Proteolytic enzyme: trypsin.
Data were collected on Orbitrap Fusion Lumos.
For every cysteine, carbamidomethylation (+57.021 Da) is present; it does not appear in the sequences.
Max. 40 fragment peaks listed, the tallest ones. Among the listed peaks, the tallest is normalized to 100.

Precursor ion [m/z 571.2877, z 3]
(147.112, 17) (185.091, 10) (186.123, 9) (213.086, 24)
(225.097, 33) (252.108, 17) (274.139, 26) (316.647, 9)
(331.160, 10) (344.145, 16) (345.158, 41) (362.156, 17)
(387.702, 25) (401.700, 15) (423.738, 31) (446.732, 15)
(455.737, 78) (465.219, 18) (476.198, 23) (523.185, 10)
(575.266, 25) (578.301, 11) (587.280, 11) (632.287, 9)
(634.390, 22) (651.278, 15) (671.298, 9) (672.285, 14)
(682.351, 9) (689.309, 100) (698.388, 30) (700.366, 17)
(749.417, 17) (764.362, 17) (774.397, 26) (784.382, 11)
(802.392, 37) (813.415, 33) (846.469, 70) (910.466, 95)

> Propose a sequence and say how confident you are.
- SHHNVGGLPDYM[+15.9949]KLK (prob. 99%)

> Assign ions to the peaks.
y1 147.112
PD-28 internal 185.091
PD internal 213.086
b2 225.097
HN internal 252.108
b6^2 316.647
b3-18 344.145
b7^2 345.158
b3 362.156
b8^2 401.700
y7-64^2 423.738
y7-18^2 446.732
y7^2 455.737
b4 476.198
PDYM[+15.9949] internal 523.185
b5 575.266
b6 632.287
y5-64 634.390
PDYM[+15.9949]K internal 651.278
b7-18 671.298
b7-17 672.285
b7 689.309
y5 698.388
y6-64 749.417
PDYM[+15.9949]KL internal 764.362
a8 774.397
b8-18 784.382
b8 802.392
y6 813.415
y7-64 846.469
y7 910.466

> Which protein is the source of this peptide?
GMP synthase [glutamine-hydrolyzing] (guaA, A5FHB4), residues 341 to 355.

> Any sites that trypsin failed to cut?
1: after K13.

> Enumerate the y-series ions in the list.
y1, y5, y6 and y7.